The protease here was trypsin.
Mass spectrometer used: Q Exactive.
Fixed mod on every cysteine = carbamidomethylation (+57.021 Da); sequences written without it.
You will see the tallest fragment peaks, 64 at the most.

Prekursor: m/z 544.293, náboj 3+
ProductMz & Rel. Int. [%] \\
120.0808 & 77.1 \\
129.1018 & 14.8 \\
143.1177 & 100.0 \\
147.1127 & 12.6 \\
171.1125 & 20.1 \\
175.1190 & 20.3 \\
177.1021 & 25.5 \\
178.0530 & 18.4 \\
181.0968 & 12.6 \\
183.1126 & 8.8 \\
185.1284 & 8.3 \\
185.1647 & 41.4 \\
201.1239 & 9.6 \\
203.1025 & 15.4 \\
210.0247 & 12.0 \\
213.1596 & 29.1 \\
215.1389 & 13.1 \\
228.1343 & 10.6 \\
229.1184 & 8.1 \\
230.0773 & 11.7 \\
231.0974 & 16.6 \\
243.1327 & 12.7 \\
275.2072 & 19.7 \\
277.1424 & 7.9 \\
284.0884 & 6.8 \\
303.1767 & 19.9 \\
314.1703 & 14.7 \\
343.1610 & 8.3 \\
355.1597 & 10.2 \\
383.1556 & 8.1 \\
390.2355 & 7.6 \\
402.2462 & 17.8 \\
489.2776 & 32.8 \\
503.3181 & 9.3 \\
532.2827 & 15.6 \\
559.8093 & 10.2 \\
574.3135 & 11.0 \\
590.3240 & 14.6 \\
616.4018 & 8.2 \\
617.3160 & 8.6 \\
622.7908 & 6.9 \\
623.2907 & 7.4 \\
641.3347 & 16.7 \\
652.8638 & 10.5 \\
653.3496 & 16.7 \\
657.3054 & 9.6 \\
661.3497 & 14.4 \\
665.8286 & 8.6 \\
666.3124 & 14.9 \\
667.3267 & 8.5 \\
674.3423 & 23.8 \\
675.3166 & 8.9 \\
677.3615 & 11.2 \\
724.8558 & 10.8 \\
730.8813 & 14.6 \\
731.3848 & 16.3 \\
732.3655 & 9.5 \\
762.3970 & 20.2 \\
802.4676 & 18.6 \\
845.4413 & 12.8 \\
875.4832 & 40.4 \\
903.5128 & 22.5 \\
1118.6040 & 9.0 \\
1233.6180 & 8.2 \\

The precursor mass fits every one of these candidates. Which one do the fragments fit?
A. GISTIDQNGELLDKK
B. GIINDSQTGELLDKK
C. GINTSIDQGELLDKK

B
Count of matched b and y ions: 8 for A, 13 for B and 8 for C.

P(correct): 0.99
Fragment matches: 143.1177 a2+ | 674.3423 y12++ | 903.5128 y8+ | 171.1125 b2+ | 275.2072 y2+ | 802.4676 y7+ | 731.3848 y13++ isotope | 129.1018 y1-H2O+ | 730.8813 y13++ | 147.1127 y1+ | 559.8093 y10++ | 503.3181 y4+ | 1118.6040 y10+ | 665.8286 y12-NH3++ | 617.3160 y11++ | 343.1610 int IND | 616.4018 y5+ | 390.2355 y3+